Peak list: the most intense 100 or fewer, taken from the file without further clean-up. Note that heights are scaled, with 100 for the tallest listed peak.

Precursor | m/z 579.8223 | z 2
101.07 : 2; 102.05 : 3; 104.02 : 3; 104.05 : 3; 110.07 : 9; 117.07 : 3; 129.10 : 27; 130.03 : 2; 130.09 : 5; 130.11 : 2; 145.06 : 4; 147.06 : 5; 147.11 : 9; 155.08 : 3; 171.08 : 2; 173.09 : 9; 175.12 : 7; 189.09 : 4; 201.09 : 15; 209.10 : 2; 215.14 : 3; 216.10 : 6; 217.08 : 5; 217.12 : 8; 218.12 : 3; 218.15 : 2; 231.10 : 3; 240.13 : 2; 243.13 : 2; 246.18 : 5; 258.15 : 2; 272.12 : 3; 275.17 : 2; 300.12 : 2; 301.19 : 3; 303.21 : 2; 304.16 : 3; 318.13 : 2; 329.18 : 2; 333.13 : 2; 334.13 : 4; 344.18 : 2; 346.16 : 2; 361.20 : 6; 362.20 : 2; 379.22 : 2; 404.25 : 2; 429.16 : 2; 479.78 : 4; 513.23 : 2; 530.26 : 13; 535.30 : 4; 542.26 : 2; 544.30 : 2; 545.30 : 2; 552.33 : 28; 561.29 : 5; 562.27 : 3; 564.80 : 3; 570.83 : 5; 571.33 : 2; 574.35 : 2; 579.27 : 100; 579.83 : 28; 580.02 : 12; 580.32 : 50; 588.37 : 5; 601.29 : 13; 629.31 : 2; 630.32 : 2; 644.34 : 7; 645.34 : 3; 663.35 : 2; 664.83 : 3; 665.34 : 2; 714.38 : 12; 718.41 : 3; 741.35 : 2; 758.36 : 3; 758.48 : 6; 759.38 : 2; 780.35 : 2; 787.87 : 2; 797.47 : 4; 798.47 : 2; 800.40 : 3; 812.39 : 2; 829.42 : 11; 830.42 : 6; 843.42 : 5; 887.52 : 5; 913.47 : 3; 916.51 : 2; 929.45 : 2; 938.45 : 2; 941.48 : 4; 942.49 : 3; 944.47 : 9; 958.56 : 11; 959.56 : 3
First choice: AEAEGLALKEK
P(correct): 99%
Modifications: none | Mass error: +0.7 ppm | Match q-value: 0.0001 | Protein match: Band 7 protein (Amuc_1175, B2URB5) | Position in protein: 293-303 | Organism: Akkermansia muciniphila | Neutral mass: 1157.630 Da
Peak annotations: 129.10 y1-H2O | 201.09 b2 | 958.56 y9 | 173.09 a2 | 147.11 y1 | 758.48 y7 | 887.52 y8 | 588.37 y5 | 130.09 y1-NH3 | 570.83 precursor-H2O^2 | 479.78 y9^2 | 535.30 y10-H2O^2 | 272.12 b3 | 959.56 y9 iso1 | 102.05 imm E | 571.33 precursor-H2O^2 iso1 | 404.25 y3 | 130.11 y1-H2O iso1 | 258.15 y2-H2O | 544.30 y10^2
Probable second peptide in the scan: SETELAPEER [z=2] - 175.12 y1 | 217.08 b2 | 304.16 y2 | 318.13 b3 | 530.26 y4 | 601.29 y5 | 714.38 y6 | 843.42 y7 | 944.47 y8

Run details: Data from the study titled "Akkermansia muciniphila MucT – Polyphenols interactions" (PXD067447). The sample was sourced from Akkermansia muciniphila ATCC BAA-835. Experimental condition: strain: MucT (ATCC BAA-835); material: cells; medium: basal medium; treatment: vehicle control; time: 21 h. Protein digestion was performed with trypsin. Instrument: Orbitrap Exploris 480 (fragmentation by HCD).